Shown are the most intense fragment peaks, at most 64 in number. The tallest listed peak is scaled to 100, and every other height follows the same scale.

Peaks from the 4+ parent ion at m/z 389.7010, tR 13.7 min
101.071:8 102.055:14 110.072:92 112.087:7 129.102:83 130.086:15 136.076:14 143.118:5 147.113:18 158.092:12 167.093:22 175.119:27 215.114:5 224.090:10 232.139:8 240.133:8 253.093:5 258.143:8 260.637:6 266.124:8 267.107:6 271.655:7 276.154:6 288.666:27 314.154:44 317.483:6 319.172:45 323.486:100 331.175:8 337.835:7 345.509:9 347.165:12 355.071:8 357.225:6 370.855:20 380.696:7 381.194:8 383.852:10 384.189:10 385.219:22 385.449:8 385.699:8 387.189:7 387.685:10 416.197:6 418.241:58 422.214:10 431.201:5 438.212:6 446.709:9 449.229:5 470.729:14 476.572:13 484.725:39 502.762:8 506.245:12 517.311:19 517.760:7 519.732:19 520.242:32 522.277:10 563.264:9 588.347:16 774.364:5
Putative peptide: RVEHHDH[Carbamidomethyl]AVVSGR (leaning, 80%); or RVEHHD[Carbamidomethyl]HAVVSGR (doubtful, 5%)
The peaks do not settle the modification site.
Precursor neutral mass: 1554.775 Da
Peak annotations, taking the likeliest candidate:
mz,ion
175.12,y1
232.14,y2
319.17,y3
418.24,y4
517.31,y5
588.35,y6
449.23,y8²⁺
517.76,y9²⁺
345.51,y9³⁺
385.22,b3
522.28,b4
774.36,b6
387.69,b6²⁺
484.73,b7²⁺
323.49,b7³⁺
520.24,b8²⁺
347.17,b8³⁺
158.09,y1-NH3
215.11,y2-NH3
357.23,a3
253.09,HD internal
266.12,H[Carbamidomethyl]A internal
267.11,EH internal
102.06,imm(E)
110.07,imm(H)
112.09,imm(R-NH3)

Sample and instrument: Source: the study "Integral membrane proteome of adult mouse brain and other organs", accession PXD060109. Organism: Mus musculus. Conditions of this sample: genotype: wild type; material: bladder; extract: integral membrane fraction (carbonate-extracted); time: adult. For digestion, trypsin was used.